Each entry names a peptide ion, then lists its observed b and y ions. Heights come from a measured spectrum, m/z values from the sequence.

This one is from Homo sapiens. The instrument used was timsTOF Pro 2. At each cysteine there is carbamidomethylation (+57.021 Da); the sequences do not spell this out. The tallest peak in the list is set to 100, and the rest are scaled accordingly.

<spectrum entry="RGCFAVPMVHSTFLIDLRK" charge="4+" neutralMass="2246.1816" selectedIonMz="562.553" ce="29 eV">
<data>
  <Peak m_z="346.171" height="13" label="b6++"/>
  <Peak m_z="374.160" height="91" label="b3"/>
  <Peak m_z="416.298" height="64" label="y3"/>
  <Peak m_z="521.229" height="74" label="b4"/>
  <Peak m_z="531.325" height="49" label="y4"/>
  <Peak m_z="546.824" height="33" label="y9++"/>
  <Peak m_z="578.281" height="84" label="b10++"/>
  <Peak m_z="592.266" height="81" label="b5"/>
  <Peak m_z="615.354" height="100" label="y10++"/>
  <Peak m_z="621.797" height="66" label="b11++"/>
  <Peak m_z="644.409" height="13" label="y5"/>
  <Peak m_z="691.334" height="85" label="b6"/>
  <Peak m_z="757.493" height="12" label="y6"/>
  <Peak m_z="778.935" height="29" label="y13++"/>
  <Peak m_z="904.561" height="15" label="y7"/>
  <Peak m_z="1005.609" height="12" label="y8"/>
  <Peak m_z="1018.496" height="26" label="b9"/>
  <Peak m_z="1092.641" height="45" label="y9"/>
  <Peak m_z="1229.700" height="20" label="y10"/>
</data>
</spectrum>

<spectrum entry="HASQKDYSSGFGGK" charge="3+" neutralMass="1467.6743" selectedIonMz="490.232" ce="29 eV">
<data>
  <Peak m_z="204.134" height="36" label="y2"/>
  <Peak m_z="209.103" height="29" label="b2"/>
  <Peak m_z="261.156" height="42" label="y3"/>
  <Peak m_z="296.135" height="30" label="b3"/>
  <Peak m_z="334.162" height="26" label="b6++"/>
  <Peak m_z="401.690" height="32" label="y8++"/>
  <Peak m_z="408.224" height="31" label="y4"/>
  <Peak m_z="415.693" height="37" label="b7++"/>
  <Peak m_z="424.194" height="33" label="b4"/>
  <Peak m_z="459.209" height="15" label="b8++"/>
  <Peak m_z="465.246" height="25" label="y5"/>
  <Peak m_z="502.725" height="6" label="b9++"/>
  <Peak m_z="523.251" height="7" label="y10++"/>
  <Peak m_z="531.236" height="14" label="b10++"/>
  <Peak m_z="552.278" height="84" label="y6"/>
  <Peak m_z="552.289" height="52" label="b5"/>
  <Peak m_z="587.280" height="20" label="y11++"/>
  <Peak m_z="639.310" height="100" label="y7"/>
  <Peak m_z="666.315" height="23" label="y13++"/>
  <Peak m_z="667.316" height="29" label="b6"/>
  <Peak m_z="802.373" height="44" label="y8"/>
  <Peak m_z="830.379" height="7" label="b7"/>
  <Peak m_z="917.400" height="27" label="y9"/>
  <Peak m_z="917.411" height="17" label="b8"/>
  <Peak m_z="1045.495" height="24" label="y10"/>
  <Peak m_z="1061.465" height="22" label="b10"/>
</data>
</spectrum>

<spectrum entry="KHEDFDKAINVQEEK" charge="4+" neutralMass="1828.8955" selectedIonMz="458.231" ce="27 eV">
<data>
  <Peak m_z="276.155" height="32" label="y2"/>
  <Peak m_z="395.204" height="31" label="b3"/>
  <Peak m_z="405.198" height="80" label="y3"/>
  <Peak m_z="450.714" height="70" label="b7++"/>
  <Peak m_z="486.233" height="97" label="b8++"/>
  <Peak m_z="510.231" height="100" label="b4"/>
  <Peak m_z="529.796" height="31" label="y9++"/>
  <Peak m_z="533.257" height="88" label="y4"/>
  <Peak m_z="542.775" height="80" label="b9++"/>
  <Peak m_z="599.796" height="41" label="b10++"/>
  <Peak m_z="632.325" height="36" label="y5"/>
  <Peak m_z="746.368" height="30" label="y6"/>
  <Peak m_z="772.326" height="15" label="b6"/>
  <Peak m_z="930.489" height="64" label="y8"/>
  <Peak m_z="971.458" height="34" label="b8"/>
  <Peak m_z="1084.542" height="59" label="b9"/>
</data>
</spectrum>